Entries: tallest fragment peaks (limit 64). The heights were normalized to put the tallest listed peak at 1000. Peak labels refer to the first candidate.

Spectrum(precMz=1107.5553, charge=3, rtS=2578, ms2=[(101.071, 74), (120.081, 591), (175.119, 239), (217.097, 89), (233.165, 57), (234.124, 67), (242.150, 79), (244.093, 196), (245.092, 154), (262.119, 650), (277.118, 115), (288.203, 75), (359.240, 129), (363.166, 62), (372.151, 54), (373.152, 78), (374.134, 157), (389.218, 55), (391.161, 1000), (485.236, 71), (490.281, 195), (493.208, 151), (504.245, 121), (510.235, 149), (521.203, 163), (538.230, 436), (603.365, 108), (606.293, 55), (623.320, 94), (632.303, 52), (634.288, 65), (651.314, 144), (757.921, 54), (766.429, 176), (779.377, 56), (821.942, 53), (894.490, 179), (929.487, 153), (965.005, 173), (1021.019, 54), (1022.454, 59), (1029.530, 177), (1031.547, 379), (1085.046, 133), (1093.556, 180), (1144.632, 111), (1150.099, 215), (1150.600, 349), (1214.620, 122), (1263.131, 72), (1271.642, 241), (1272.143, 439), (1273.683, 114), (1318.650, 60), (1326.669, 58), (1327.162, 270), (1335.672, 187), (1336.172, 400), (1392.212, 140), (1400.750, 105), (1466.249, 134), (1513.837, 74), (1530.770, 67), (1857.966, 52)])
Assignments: 175.119 [y1 +R], 288.203 [y2 +L], 359.240 [y3 +A], 490.281 [y4 +M], 603.365 [y5 +I], 766.429 [y6 +Y], 894.490 [y7 +Q], 1031.547 [y8 +H], 1144.632 [y9 +I], 1400.750 [y11 +QQ], 1513.837 [y12 +L], 821.942 [y13^2 +E], 1857.966 [y15 +SQ], 929.487 [y15^2], 965.005 [y16^2 +A], 1029.530 [y17^2 +E], 1093.556 [y18^2 +Q], 1150.099 [y19^2 +L], 1214.620 [y20^2 +E], 1271.642 [y21^2 +N], 1335.672 [y22^2 +Q], 1392.212 [y23^2 +I], 262.119 [b2 +FN], 391.161 [b3 +E], 538.230 [b4 +F], 651.314 [b5 +I], 779.377 [b6 +Q], 1022.454 [b8 +NE], 1021.019 [y17-17^2], 1085.046 [y18-17^2], 1263.131 [y21-17^2], 1326.669 [y22-18^2], 1327.162 [y22-17^2], 245.092 [b2-17], 373.152 [b3-18], 374.134 [b3-17], 521.203 [b4-17], 634.288 [b5-17], 234.124 [a2], 363.166 [a3], 510.235 [a4], 623.320 [a5], 242.150 [internal-IQ], 244.093 [internal-NE], 277.118 [internal-EF], 372.151 [internal-QNE], 389.218 [internal-FIQ], 485.236 [internal-IQNE], 504.245 [internal-NEFI], 101.071 [imm(Q)], 120.081 [imm(F)], 1150.600 [y19^2+i], 1272.143 [y21^2+i], 1336.172 [y22^2+i]
ID: FNEFIQNELQEASQELQQIHQYIMALR
Estimated probability: 0.99
Elemental formula: C147H226N40O46S | Calculated mass: 3319.6296 Da | Intensity explained: 92% | Protein's organism: Homo sapiens | Neutral mass: 3319.644 Da | Order not fixed by the main ion series: F1-N2, S13-Q14

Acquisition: organism=Homo sapiens. Sample conditions: material: blood plasma. The digestion used trypsin. Fragmentation by HCD.